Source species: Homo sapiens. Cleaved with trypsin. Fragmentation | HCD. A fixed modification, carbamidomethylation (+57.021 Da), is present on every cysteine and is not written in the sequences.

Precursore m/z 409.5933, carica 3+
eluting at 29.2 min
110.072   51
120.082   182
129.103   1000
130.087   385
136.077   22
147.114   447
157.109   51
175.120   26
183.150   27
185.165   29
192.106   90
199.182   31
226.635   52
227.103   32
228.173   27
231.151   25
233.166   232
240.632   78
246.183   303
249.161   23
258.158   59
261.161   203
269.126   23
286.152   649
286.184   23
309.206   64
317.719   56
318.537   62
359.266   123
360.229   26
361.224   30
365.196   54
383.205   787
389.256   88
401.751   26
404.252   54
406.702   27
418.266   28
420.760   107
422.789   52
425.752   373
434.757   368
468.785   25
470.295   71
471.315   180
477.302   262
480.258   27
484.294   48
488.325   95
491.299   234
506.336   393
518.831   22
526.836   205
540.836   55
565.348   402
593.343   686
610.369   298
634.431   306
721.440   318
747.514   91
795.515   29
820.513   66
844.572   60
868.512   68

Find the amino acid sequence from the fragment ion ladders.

At charge 3+, a precursor m/z of 409.5933 gives a neutral mass of 1225.758 Da.

In the y series, reading runs from the C-terminus and begins at water plus a proton (19.018):
y1 147.114: +128.096 = K
y2 246.183: +99.069 = V
y3 359.266: +113.083 = L/I
y4 506.336: +147.070 = F
y5 634.431: +128.095 = K
y6 747.514: +113.083 = L/I
y7 844.572: +97.058 = P
MH+ minus the last y ion: 382.19 = a gap, not read here

Take a proton (1.007) as the start and read the b series from the N-terminus:
b2 286.152: +285.145 = a gap that may be E + R, or V + W (this step gives no order)
b3 383.205: +97.053 = P
b4 480.258: +97.053 = P
b5 593.343: +113.085 = L/I
b6 721.440: +128.097 = K
b7 868.512: +147.072 = F
From: last b ion; to: whole peptide (MH+ - H2O); difference: 340.24 = a gap, not read here

So far the sequence reads <gap 285.145>PPLKFLVK, with masses in place of the unread parts. Leu and Ile weigh the same, so both are written L.

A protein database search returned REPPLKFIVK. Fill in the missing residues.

- RE: calculated 285.144, observed 285.145
Peptide mass: 1225.755 Da (calculated).

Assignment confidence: 99%
Fragment matches:
120.082	immonium F
129.103	y1-H2O
130.087	y1-NH3
147.114	y1
192.106	b3 2+
227.103	internal EP
228.173	y2-H2O
233.166	internal FI-CO
240.632	b4 2+
246.183	y2
258.158	a2
261.161	internal FI
269.126	b2-NH3
286.152	b2
309.206	y5-NH3 2+
317.719	y5 2+
359.266	y3
360.229	internal FIV
361.224	b6 2+
365.196	b3-H2O
383.205	b3
389.256	internal LKF
422.789	y7 2+
425.752	b7-H2O 2+
434.757	b7 2+
471.315	y8 2+
480.258	b4
488.325	y4-H2O
491.299	b8 2+
506.336	y4
526.836	y9-H2O 2+
540.836	b9 2+
565.348	a5
593.343	b5
634.431	y5
721.440	b6
747.514	y6
844.572	y7
868.512	b7